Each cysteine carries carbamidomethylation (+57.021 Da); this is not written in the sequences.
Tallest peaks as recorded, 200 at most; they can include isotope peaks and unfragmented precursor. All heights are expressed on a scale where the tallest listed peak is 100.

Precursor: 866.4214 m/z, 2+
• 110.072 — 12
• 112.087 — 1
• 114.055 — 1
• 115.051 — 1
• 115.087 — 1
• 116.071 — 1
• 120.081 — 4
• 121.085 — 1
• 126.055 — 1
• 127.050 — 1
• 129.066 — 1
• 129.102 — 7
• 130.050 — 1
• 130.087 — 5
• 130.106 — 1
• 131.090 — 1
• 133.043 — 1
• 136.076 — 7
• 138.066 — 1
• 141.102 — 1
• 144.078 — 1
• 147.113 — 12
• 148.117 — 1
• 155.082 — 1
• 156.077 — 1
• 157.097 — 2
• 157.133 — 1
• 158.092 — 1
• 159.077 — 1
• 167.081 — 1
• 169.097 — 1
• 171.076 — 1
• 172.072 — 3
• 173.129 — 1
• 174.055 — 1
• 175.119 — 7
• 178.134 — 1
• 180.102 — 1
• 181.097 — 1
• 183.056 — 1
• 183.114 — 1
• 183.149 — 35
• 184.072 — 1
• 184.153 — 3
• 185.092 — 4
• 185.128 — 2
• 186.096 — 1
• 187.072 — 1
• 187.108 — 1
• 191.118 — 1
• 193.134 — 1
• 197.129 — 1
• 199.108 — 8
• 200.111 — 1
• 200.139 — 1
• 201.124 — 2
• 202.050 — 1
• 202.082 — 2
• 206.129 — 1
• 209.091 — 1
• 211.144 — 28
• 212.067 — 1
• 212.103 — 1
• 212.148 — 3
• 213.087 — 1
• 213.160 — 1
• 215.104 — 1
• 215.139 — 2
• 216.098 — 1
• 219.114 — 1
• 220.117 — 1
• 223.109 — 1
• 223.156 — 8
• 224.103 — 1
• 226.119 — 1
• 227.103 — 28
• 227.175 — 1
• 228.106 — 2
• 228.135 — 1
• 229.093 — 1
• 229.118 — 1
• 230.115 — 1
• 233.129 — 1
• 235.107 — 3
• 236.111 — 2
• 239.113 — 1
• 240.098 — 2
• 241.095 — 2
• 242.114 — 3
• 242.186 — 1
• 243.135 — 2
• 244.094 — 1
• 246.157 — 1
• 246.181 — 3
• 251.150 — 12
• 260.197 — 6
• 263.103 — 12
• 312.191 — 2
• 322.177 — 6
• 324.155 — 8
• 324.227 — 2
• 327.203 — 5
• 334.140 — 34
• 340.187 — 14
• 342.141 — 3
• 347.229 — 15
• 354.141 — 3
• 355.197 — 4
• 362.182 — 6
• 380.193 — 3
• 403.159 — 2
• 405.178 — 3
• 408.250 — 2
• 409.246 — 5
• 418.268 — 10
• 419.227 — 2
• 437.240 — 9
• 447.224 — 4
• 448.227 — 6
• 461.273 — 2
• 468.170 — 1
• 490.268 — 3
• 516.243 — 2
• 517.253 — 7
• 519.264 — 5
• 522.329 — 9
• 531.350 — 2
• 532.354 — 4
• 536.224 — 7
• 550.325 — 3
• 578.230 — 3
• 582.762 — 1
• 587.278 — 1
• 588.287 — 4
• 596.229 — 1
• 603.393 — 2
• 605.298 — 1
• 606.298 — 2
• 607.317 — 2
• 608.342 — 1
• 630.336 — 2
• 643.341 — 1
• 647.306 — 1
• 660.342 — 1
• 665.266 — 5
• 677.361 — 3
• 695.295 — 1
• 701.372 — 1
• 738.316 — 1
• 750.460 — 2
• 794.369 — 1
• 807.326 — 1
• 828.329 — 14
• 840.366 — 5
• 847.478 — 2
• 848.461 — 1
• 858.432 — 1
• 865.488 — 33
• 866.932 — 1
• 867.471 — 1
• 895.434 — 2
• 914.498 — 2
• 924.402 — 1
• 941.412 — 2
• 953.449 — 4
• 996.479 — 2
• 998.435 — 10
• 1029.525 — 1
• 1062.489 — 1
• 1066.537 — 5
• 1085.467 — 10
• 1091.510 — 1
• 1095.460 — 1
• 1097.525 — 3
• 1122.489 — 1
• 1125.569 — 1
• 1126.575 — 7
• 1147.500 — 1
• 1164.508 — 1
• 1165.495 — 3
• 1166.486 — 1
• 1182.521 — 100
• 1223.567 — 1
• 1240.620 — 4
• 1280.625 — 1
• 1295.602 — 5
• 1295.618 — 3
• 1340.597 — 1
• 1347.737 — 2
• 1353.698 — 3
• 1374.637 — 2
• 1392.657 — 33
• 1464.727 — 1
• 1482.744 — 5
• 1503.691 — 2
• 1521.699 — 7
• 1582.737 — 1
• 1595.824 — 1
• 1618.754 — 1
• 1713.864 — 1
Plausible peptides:
- LPEPLPSGIYECNSR | 0.99
Modified residues: only the fixed ones; Chemical formula: C75H118N20O25S; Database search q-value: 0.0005; Precursor neutral mass: 1730.828 Da; Order not fixed by the main ion series: C12-S14
Peak identities:
1182.521 y10
183.149 a2
1392.657 y12
227.103 internal PE
211.144 b2
340.187 b3
828.329 y6
1085.467 y9
998.435 y8
437.240 b4
522.329 a5
324.155 internal PEP
199.108 internal PE-CO
1521.699 y13
175.119 y1
136.076 immonium Y
536.224 y4
322.177 b3-H2O
1295.602 y11
409.246 a4
665.266 y5
185.092 internal PS
355.197 internal LPSG
550.325 b5
242.114 internal PSG
184.153 a2 isotope
1165.495 y10-NH3
212.148 b2 isotope
941.412 y7
228.106 internal PE isotope
157.097 internal PS-CO
312.191 a3
1503.691 y13-H2O
1374.637 y12-H2O
419.227 b4-H2O
202.082 internal NS
1164.508 y10-H2O
209.091 internal PE-H2O
1618.754 y14
224.103 internal PSG-H2O
184.072 internal NS-H2O
582.762 y10-H2O²⁺
158.092 y1-NH3
647.306 internal PSGIYE
112.087 immonium R-NH3
167.081 internal PS-H2O
133.043 immonium C(cam)
200.111 internal PE-CO isotope
193.134 b2-H2O
186.096 internal PS isotope

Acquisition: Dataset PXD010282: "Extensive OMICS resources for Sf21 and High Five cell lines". The study's record names Spodoptera frugiperda and Trichoplusia ni. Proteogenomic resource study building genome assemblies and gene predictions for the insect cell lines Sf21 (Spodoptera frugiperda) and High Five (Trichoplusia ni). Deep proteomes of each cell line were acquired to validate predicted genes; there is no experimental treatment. Sample conditions: strain: Sf21; material: cells; extract: tryptic peptides, high pH reversed-phase prefractionated; method: MaxQuant Andromeda peak list, HCD FTMS. Protease used: trypsin. These are deconvoluted peaks, so an ion of higher charge, the precursor included, can appear at its 1+ m/z.